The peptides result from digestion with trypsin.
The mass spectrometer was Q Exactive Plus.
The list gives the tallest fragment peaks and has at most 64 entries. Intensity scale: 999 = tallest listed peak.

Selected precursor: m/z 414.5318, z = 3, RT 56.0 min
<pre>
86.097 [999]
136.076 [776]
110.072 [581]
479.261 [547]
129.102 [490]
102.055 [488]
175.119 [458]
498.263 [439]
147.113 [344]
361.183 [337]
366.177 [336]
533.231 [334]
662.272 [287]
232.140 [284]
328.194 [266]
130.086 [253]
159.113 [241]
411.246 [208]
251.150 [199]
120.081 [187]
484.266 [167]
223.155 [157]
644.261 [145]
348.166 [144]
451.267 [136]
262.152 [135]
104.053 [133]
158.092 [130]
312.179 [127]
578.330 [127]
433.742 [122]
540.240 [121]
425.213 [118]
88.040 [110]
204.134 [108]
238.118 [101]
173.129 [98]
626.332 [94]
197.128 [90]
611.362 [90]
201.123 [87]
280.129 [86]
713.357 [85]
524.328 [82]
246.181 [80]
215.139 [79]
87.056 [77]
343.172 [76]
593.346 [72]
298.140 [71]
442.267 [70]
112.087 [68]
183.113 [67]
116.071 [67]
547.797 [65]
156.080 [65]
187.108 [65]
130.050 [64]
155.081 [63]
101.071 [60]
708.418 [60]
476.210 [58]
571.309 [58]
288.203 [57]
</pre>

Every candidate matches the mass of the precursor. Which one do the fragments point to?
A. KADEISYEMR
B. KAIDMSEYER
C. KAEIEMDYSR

Answer C: KAEIEMDYSR.

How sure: 0.99
Peak identities: Imm-L/I at 86.097, Imm-D at 88.040, Imm-E at 102.055, Imm-M at 104.053, Imm-R-NH3 at 112.087, Imm-Y at 136.076, y1-NH3 at 158.092, y1 at 175.119, b2-NH3 at 183.113, y2 at 262.152, y3 at 425.213, b4 at 442.267, y4 at 540.240, b5 at 571.309